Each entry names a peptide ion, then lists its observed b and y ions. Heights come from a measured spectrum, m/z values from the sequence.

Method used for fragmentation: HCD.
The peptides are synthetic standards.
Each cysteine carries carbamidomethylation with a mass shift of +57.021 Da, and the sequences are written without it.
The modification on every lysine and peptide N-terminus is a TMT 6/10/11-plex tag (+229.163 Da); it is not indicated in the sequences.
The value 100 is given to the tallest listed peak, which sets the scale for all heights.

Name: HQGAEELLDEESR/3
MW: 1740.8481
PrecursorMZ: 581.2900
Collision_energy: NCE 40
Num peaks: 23
175.119 17 y(1)
184.118 4 b(1)²⁺
248.147 32 b(2)²⁺
262.151 39 y(2)
276.658 100 b(3)²⁺
312.177 35 b(4)²⁺
367.229 53 b(1)
376.698 38 b(5)²⁺
391.194 14 y(3)
441.219 26 b(6)²⁺
495.288 20 b(2)
497.761 1 b(7)²⁺
520.236 44 y(4)
552.309 22 b(3)
623.346 22 b(4)
635.263 46 y(5)
748.347 34 y(6)
752.389 22 b(5)
861.431 13 y(7)
881.431 19 b(6)
990.474 6 y(8)
994.516 2 b(7)
1119.516 2 y(9)

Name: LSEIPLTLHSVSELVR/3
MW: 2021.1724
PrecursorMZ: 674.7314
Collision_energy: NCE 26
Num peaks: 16
175.119 14 y(1)
274.187 1 y(2)
343.254 27 b(1)
387.271 7 y(3)
430.286 16 b(2)
463.756 61 y(8)²⁺
516.314 3 y(4)
520.298 7 y(9)²⁺
559.329 32 b(3)
570.822 9 y(10)²⁺
603.346 21 y(5)
617.374 18 b(9)²⁺
627.364 1 y(11)²⁺
660.890 18 b(10)²⁺
672.413 100 b(4)
675.891 16 y(12)²⁺

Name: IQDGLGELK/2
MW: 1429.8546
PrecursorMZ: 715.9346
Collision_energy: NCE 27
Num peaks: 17
343.254 36 b(1)
376.276 22 y(1)
471.313 16 b(2)
489.360 22 y(2)
544.811 2 y(8)²⁺
586.340 100 b(3)
618.402 3 y(3)
643.361 5 b(4)
675.424 17 y(4)
756.445 14 b(5)
788.508 3 y(5)
813.467 4 b(6)
845.529 77 y(6)
942.509 15 b(7)
960.556 10 y(7)
1055.593 9 b(8)
1088.615 21 y(8)